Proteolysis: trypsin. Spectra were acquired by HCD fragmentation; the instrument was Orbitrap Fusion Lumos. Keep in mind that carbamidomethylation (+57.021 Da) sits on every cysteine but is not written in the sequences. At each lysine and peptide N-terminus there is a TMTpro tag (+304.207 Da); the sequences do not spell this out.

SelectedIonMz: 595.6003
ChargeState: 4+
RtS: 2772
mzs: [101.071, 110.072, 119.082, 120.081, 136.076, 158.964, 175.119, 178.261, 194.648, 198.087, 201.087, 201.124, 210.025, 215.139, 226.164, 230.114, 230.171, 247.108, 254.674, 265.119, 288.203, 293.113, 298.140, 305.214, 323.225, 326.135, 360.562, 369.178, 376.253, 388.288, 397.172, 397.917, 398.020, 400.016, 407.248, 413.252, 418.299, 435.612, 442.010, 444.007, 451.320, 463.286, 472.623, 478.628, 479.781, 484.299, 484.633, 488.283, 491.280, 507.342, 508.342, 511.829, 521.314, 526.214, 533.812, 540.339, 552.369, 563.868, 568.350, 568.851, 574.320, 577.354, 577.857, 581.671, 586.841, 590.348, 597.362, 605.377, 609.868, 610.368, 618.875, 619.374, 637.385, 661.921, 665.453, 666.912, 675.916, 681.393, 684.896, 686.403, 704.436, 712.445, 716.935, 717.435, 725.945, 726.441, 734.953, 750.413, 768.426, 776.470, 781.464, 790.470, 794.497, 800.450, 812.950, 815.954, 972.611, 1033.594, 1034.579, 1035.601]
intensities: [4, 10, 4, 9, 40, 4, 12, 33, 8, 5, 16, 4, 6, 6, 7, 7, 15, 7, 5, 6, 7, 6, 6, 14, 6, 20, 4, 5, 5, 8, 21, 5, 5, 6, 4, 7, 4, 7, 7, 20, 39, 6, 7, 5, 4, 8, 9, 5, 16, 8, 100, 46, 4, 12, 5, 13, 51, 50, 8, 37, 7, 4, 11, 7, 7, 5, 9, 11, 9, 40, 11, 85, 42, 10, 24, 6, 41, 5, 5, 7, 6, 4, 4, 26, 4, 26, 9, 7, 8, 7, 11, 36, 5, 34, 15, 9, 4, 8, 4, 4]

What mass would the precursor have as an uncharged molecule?
2378.372 Da, obtained as 4 × (m/z − 1.00728).

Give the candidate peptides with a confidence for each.
ADVKGGTLTQYEGK (confidence 99%)

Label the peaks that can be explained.
508.342: y2, 619.374: b7²⁺, 511.829: b4²⁺, 637.385: y3, 675.916: b8²⁺, 136.076: imm. Y, 610.368: b7-H2O²⁺, 451.320: y1, 568.851: b6²⁺, 790.470: b10²⁺, 800.450: y4, 717.435: b9-H2O²⁺, 726.441: b9²⁺, 491.280: b2, 305.214: whole tag, 540.339: b5²⁺, 781.464: b10-H2O²⁺, 230.114: internal-TQ, 226.164: y1²⁺, 215.139: internal-TL, 666.912: b8-H2O²⁺, 265.119: internal-YE-CO, 293.113: internal-YE, 463.286: a2, 590.348: b3, 376.253: b1, 254.674: y2²⁺, 101.071: imm. Q